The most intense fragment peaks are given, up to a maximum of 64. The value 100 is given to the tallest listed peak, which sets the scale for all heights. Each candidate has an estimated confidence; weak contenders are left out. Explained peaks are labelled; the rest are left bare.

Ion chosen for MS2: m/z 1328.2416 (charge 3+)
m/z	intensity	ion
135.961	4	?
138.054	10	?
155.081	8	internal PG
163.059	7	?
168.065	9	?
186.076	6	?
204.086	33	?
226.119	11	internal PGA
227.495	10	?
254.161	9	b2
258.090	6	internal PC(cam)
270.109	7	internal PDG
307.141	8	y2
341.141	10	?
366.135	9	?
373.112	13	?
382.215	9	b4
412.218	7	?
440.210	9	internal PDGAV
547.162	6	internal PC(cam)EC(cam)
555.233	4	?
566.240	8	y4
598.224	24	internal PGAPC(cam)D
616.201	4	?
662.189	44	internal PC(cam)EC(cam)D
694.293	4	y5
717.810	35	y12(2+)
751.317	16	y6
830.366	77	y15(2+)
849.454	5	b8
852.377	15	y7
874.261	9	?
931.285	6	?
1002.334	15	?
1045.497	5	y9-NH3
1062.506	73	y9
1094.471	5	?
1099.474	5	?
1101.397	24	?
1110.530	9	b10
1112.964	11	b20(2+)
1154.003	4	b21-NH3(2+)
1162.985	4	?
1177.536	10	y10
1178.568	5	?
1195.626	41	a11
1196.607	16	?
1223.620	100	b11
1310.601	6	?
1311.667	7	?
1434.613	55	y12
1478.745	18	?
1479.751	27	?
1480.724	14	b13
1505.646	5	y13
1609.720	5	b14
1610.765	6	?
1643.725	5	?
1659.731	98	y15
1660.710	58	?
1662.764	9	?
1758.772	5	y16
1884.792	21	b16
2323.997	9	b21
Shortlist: {"RPGAPIQETC(cam)IPC(cam)EC(cam)DPDGAVPGAPC(cam)DPLTGQC(cam)VC(cam)K": 0.99}
Molecular formula: C162H260N48O57S6
Calculated mass: 3981.7246 Da
Error: -5.4 ppm
Cleavages seen: 19 of 35
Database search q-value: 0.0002
Protein match: Laminin subunit beta 3 (LAMB3, F1MMK1)
Location: 367-402
Residues the ladder does not order: R1-P2, G3-A4, P5-E8, T9-C10, P12-C13, C15-D16, P17-A20, P22-G23, P25-C26, P28-L29, C33-V34, C35-K36

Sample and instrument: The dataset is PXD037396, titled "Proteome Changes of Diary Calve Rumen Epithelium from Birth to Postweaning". Sample: Bos taurus. Conditions of this sample: strain: Holstein; material: rumen epithelium. Protein digestion was performed with trypsin. Precursors were fragmented using HCD; instrument: Q Exactive HF.